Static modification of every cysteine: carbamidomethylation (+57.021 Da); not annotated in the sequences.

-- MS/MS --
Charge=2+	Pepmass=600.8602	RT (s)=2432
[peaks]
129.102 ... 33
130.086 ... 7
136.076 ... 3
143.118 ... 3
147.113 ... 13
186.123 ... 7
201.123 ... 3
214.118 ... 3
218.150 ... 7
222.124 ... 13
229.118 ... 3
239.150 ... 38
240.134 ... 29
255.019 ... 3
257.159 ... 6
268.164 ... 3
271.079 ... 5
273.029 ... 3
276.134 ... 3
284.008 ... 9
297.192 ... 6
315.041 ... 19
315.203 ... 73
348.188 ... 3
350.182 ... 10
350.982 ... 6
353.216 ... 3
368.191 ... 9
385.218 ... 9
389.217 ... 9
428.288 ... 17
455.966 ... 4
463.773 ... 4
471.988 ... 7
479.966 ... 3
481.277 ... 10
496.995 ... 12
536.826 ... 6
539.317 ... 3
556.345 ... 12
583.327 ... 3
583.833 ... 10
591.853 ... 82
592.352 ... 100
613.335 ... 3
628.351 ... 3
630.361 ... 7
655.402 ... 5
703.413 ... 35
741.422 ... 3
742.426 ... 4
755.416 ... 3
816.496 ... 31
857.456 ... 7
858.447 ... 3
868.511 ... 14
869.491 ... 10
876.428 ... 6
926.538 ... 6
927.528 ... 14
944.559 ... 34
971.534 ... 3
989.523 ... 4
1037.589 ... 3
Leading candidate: QKQLFQLPAK (almost certain)
Mods: none
Calculated mass: 1199.7026 Da
Precursor error: +2.7 ppm
Cleavages seen: 9 of 9
Neutral mass: 1199.706 Da
Fragment annotation: 129.10 y1-H2O; 130.09 y1-NH3; 147.11 y1; 201.12 y2-NH3; 218.15 y2; 239.15 b2-H2O; 240.13 b2-NH3; 257.16 b2; 276.13 int(FQ); 297.19 y3-H2O; 315.20 y3; 368.19 b3-NH3; 385.22 b3; 389.22 int(QLF); 428.29 y4; 481.28 b4-NH3; 536.83 y9++; 539.32 y5-NH3; 556.35 y5; 591.85 parent-H2O++; 592.35 parent-NH3++; 628.35 b5-NH3; 703.41 y6; 755.42 b6-H2O; 816.50 y7; 868.51 b7-H2O; 869.49 b7-NH3; 927.53 y8-NH3; 944.56 y8

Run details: This sample is of Homo sapiens origin. Proteins were cut into peptides with trypsin. Ions fragmented via HCD.